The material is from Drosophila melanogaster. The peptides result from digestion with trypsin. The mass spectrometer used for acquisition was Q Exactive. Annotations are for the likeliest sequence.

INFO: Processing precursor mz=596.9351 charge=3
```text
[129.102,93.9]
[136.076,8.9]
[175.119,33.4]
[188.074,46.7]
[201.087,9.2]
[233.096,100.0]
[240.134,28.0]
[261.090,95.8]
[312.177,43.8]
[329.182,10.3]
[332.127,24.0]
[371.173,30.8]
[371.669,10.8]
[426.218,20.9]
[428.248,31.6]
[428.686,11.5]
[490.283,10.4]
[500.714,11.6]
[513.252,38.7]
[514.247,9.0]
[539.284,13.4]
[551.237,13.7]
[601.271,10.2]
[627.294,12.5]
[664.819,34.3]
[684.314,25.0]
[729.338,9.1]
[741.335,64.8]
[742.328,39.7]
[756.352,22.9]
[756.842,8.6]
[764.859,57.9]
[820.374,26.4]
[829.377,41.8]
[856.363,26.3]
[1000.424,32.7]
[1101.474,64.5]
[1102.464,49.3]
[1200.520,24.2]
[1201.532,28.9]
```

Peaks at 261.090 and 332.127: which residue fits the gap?
The spacing of 71.037 matches alanine (A), whose residue mass is 71.037.

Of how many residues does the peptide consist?
Residues: 17.

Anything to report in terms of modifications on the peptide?
No, none to report.

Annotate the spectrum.
175.12: y_1
201.09: internal-EA
233.10: a_2
261.09: b_2
312.18: y_2
329.18: internal-AEK
332.13: b_3
371.17: y_7 2+
426.22: y_3
428.25: internal-AEKV
428.69: y_8 2+
500.71: y_10 2+
513.25: y_4
551.24: y_11 2+
627.29: y_5
664.82: y_13 2+
684.31: y_6
729.34: y_14 2+
741.34: y_7
756.35: y_15-NH3 2+
764.86: y_15 2+
820.37: y_16-H2O 2+
829.38: y_16 2+
856.36: y_8
1000.42: y_10
1101.47: y_11

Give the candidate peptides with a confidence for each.
MEAEKVTGSDGGNSNHR - 99%

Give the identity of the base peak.
Ion a_2 is the peak at m/z 233.096: the first 2 residues (ME), charge 1+, minus CO.